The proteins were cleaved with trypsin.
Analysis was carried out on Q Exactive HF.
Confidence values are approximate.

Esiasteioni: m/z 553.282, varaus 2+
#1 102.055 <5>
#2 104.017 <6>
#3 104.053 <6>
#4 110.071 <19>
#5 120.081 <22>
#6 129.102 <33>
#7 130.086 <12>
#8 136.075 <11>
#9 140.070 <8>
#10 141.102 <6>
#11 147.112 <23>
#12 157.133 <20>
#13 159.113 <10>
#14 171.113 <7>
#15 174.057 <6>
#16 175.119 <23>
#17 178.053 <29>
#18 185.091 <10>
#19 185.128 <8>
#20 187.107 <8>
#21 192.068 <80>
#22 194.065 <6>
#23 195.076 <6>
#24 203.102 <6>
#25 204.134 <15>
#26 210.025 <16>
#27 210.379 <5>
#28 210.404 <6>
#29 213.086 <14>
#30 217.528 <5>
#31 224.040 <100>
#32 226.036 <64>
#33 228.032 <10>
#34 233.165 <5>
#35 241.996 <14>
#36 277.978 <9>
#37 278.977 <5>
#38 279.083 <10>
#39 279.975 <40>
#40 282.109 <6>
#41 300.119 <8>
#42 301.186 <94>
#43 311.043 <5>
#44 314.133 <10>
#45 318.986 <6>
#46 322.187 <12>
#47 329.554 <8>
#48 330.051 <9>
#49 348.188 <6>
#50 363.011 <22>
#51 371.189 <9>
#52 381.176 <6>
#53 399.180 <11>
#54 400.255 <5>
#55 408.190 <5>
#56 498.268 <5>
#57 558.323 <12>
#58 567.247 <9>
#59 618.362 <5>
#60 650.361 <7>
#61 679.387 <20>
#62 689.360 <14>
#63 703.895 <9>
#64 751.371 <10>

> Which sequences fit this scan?
ETSVMSAVPGK (confidence 99%)

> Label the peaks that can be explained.
102.055: a1 | 104.053: imm M | 129.102: y1-H2O | 130.086: y1-NH3 | 147.112: y1 | 187.107: y2-NH3 | 203.102: a2 | 204.134: y2 | 213.086: b2-H2O | 300.119: b3-H2O | 301.186: y3 | 400.255: y4 | 558.323: y6 | 689.360: y7

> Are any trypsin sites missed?
There are none.

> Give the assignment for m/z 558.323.
Ion y6 is the peak at m/z 558.323: the last 6 residues (SAVPGK), charge 1+.

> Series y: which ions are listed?
y1, y2, y3, y4, y6 and y7.